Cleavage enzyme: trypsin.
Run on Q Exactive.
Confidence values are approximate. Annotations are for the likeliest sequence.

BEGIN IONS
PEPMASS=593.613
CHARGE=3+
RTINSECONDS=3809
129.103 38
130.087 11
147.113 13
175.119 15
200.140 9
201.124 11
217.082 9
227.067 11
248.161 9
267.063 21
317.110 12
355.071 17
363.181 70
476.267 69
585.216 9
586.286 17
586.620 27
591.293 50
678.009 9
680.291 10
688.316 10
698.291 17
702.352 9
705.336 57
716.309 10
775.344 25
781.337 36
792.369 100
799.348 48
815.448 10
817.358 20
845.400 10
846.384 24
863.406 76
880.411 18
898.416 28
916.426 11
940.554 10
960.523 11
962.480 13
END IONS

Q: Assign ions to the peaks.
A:
* 175.119 = y1
* 363.181 = y3
* 476.267 = y4
* 591.293 = y5
* 705.336 = y6
* 792.369 = y7
* 863.406 = y8
* 962.480 = y9
* 716.309 = b6
* 817.358 = b7
* 916.426 = b8
* 688.316 = y6-NH3
* 775.344 = y7-NH3
* 845.400 = y8-H2O
* 846.384 = y8-NH3
* 227.067 = b2-H2O
* 585.216 = b5-H2O
* 799.348 = b7-H2O
* 898.416 = b8-H2O
* 217.082 = a2
* 201.124 = internal-TV
* 317.110 = internal-SND

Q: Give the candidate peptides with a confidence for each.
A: EDDDKLTVASNDLGMR
Estimated confidence: 99%

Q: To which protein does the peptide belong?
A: Secreted salivary gland peptide, putative (IscW_ISCW023620, B7QL34, Ixodes scapularis), residues 17 to 32 (other genes whose proteins hold it: 2).